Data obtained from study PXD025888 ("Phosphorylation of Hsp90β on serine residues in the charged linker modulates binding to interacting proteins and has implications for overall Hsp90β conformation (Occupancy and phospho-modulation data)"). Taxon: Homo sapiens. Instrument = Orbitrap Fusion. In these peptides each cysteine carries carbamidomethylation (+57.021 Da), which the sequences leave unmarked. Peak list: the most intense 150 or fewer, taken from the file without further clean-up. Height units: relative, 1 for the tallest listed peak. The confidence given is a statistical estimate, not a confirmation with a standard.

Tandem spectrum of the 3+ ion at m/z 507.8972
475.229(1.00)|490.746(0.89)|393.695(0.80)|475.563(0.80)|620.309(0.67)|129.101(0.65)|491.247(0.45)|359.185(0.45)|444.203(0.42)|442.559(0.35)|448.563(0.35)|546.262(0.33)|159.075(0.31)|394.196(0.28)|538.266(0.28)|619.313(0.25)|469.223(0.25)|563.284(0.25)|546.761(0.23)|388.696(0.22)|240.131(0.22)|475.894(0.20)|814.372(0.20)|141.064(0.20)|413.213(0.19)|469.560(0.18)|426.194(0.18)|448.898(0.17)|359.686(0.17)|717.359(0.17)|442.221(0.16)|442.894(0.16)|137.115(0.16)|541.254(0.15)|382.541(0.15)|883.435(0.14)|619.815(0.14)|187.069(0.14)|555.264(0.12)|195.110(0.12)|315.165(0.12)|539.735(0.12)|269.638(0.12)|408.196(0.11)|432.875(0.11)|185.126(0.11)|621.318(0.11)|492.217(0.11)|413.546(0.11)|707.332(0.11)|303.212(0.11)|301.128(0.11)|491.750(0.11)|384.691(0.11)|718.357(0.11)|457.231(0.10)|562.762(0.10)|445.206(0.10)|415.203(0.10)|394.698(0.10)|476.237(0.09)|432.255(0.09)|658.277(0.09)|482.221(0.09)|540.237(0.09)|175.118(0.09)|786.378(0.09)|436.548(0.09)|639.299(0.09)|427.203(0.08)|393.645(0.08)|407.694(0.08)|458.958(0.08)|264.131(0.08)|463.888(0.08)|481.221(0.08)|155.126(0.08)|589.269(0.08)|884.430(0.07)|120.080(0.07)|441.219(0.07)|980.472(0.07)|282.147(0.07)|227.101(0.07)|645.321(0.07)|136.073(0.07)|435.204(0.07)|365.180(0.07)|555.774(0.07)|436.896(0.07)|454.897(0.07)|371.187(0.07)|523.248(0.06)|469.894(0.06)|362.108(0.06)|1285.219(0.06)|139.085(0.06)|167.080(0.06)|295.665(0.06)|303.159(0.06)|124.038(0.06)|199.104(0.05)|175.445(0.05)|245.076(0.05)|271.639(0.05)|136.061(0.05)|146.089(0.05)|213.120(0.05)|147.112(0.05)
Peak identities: y1 at 147.112; y2 at 303.212; y3 at 432.255; y4 at 563.284; y4^2+ at 282.147; y5 at 620.309; y6 at 717.359; y6^2+ at 359.185; y9^2+ at 539.735; b2 at 187.069; b3 at 315.165; b4 at 444.203; b5 at 541.254; y1-18 at 129.101; y4-17 at 546.262; y7-98 at 786.378; y7-98^2+ at 393.695; y8-98 at 883.435; y8-98^2+ at 442.221; y9-98 at 980.472; y9-98^2+ at 490.746; y10-98^2+ at 555.264; y11-98^2+ at 619.313; b4-18 at 426.194; b5-18 at 523.248; b7-98 at 707.332; b12-98^2+ at 639.299; a2 at 159.075; parent-98^3+ at 475.229; internal PP at 195.110; internal EP-28 at 199.104; internal EP at 227.101; internal PPS(ph) at 362.108; y6^2+ iso1 at 359.686; y7-98^2+ iso1 at 394.196; y7-98^2+ iso2 at 394.698; b4-18 iso1 at 427.203; b4 iso1 at 445.206; parent-98^3+ iso1 at 475.563; parent-98^3+ iso2 at 475.894; parent-98^3+ iso3 at 476.237; y9-98^2+ iso1 at 491.247; y9-98^2+ iso2 at 491.750; y9^2+ iso1 at 540.237; y10-98^2+ iso1 at 555.774; y11-98^2+ iso1 at 619.815; y5 iso1 at 621.318; y6 iso1 at 718.357; y8-98 iso1 at 884.430
Sequences that fit:
- GEKEPPS(ph)PGMERK | 99%
Modified residues: phosphorylation on S7
Molecular formula: C60H101N18O24PS
Calculated monoisotopic mass: 1520.6694 Da
Intensity explained: 62%
Residues whose order the peaks leave open: G1-E2, P6-S7